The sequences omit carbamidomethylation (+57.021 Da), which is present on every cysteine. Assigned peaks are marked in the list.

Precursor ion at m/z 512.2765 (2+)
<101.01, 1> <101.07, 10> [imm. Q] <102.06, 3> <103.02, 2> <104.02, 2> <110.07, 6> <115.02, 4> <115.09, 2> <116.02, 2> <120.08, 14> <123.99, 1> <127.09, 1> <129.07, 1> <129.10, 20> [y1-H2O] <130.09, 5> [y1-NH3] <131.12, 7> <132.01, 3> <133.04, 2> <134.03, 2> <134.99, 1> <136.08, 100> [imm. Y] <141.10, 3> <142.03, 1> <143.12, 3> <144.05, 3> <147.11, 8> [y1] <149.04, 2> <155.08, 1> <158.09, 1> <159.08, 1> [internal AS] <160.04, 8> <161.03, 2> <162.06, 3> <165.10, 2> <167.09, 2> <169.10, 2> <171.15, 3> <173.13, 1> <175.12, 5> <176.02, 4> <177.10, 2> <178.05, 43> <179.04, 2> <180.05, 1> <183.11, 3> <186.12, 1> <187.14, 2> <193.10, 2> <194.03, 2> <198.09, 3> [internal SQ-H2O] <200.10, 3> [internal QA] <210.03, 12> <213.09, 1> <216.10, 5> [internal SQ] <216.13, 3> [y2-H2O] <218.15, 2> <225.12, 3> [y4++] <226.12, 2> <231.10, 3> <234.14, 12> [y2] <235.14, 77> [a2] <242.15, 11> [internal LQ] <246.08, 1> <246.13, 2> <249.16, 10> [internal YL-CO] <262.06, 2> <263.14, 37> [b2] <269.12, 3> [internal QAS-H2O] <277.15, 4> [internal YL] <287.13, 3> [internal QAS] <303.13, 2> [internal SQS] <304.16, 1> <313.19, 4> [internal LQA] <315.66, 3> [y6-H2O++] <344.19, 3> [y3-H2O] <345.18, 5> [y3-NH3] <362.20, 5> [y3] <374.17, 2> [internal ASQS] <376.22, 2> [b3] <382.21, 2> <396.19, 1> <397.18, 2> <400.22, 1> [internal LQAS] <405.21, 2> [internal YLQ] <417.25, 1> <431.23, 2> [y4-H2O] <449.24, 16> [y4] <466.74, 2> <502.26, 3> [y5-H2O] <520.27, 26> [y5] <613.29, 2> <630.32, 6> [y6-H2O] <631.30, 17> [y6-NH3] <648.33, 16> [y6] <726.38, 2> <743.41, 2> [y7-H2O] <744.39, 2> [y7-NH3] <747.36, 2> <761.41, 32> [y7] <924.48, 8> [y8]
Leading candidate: VYLQASQSK
Confidence in the match: firm, 99%
Modified residues: none | Matched intensity: 70% | Backbone bonds with an ion: 8 of 8 | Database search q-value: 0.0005 | Neutral mass: 1022.538 Da | Residues the ladder does not order: none

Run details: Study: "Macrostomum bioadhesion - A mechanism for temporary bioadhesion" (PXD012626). The sample was obtained from Macrostomum lignano. Recorded for this sample: strain: DV1; material: adhesive footprints. Protein cleavage by trypsin. MS/MS on Q Exactive, fragmentation by HCD.